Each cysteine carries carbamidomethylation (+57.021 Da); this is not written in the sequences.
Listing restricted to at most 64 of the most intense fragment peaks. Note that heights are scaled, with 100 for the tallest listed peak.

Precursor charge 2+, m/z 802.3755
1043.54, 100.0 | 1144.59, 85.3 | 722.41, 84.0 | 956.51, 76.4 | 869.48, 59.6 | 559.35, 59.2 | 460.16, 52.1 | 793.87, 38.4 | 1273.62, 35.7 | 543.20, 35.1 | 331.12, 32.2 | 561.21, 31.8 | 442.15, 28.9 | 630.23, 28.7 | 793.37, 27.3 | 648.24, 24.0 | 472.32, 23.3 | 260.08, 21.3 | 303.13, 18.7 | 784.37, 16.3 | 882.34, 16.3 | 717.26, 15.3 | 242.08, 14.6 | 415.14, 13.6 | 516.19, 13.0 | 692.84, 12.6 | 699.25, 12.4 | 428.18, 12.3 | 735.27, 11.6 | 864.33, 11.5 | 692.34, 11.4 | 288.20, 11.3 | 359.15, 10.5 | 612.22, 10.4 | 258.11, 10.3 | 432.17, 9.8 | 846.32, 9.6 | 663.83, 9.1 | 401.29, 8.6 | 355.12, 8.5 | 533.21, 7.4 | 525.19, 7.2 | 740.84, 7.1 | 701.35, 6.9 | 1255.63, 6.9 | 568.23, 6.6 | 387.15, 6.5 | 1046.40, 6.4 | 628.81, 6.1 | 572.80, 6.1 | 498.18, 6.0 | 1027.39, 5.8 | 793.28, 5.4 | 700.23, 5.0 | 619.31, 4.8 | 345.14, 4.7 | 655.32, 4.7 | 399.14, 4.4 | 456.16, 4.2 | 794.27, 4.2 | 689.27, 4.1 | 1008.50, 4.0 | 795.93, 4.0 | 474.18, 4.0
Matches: {"DSGAETSSFYSALLR": 0.99}
Precursor mass error: -10.0 ppm
Intensity explained: 84%
Identified fragments: 288.20 (y2), 472.32 (y4), 559.35 (y5), 722.41 (y6), 869.48 (y7), 956.51 (y8), 1043.54 (y9), 1144.59 (y10), 572.80 (y10 2+), 1273.62 (y11), 701.35 (y13 2+), 260.08 (b3), 331.12 (b4), 460.16 (b5), 561.21 (b6), 648.24 (b7), 735.27 (b8), 882.34 (b9), 1255.63 (y11-H2O), 663.83 (y12-H2O 2+), 692.34 (y13-H2O 2+), 242.08 (b3-H2O), 442.15 (b5-H2O), 543.20 (b6-H2O), 630.23 (b7-H2O), 717.26 (b8-H2O), 864.33 (b9-H2O), 1027.39 (b10-H2O), 303.13 (a4), 432.17 (a5), 533.21 (a6), 793.37 (parent-H2O 2+), 258.11 (int. GAE), 345.14 (int. SGAE), 359.15 (int. GAET), 692.84 (y13-H2O 2+ iso1), 793.87 (parent-H2O 2+ iso1)

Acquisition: Sample details: organism: Macaca fascicularis; material: sperm. The enzyme used for digestion was trypsin. The mass spectrometer was timsTOF Pro.